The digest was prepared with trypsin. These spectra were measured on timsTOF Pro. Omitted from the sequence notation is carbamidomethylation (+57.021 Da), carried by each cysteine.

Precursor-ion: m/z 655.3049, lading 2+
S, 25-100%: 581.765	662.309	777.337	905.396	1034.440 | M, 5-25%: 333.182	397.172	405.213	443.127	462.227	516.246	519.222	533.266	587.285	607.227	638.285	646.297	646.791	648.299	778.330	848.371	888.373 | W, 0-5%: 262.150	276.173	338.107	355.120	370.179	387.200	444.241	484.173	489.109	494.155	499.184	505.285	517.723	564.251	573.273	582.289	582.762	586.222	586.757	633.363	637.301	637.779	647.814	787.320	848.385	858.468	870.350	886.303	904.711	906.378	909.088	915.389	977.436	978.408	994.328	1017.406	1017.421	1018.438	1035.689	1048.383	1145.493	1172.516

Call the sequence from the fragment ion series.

The precursor's neutral mass is 1308.595 Da, given m/z 655.3049 and charge 2+.

Starting from water plus a proton (19.018), the y series reads from the C-terminus:
y2 262.150: +243.132 = a gap consistent with D + K, or R + S
y3 333.182: +71.032 = A
y4 462.227: +129.045 = E
y6 662.309: +200.082 = a gap consistent with A + E
y8 905.396: +243.087 = a gap consistent with D + Q, or E + N, or G + W
y9 1034.440: +129.044 = E
Taking the last y ion from MH+ leaves 275.16 = a gap consistent with F + K

The b series goes from the N-terminus, and its starting value is a proton (1.007):
b2 276.173: +275.166 = a gap consistent with F + K
b3 405.213: +129.040 = E
b4 533.266: +128.053 = Q
b5 648.299: +115.033 = D
b6 777.337: +129.038 = E
b7 848.385: +71.048 = A
b8 977.436: +129.051 = E
Last b ion to whole peptide (MH+, less water): 314.16 = a gap consistent with K + W, or Q + W

Result: <gap 275.166>EQDEAEA<gap 243.132>, incomplete where a mass is shown.

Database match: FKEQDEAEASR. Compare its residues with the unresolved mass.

FK weighs 275.163, for the gap of 275.166.
SR weighs 243.133, for the gap of 243.132.
Calculated mass 1308.595 Da; observed 1308.595 Da.

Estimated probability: 0.99
Assigned peaks: 262.150 = y2, 333.182 = y3, 462.227 = y4, 662.309 = y6, 905.396 = y8, 1034.440 = y9, 517.723 = y9++, 581.765 = y10++, 276.173 = b2, 405.213 = b3, 533.266 = b4, 648.299 = b5, 777.337 = b6, 848.385 = b7, 977.436 = b8, 888.373 = y8-NH3, 1017.406 = y9-NH3, 1145.493 = y10-NH3, 387.200 = b3-H2O, 516.246 = b4-NH3, 646.297 = prec-H2O++, 646.791 = prec-NH3++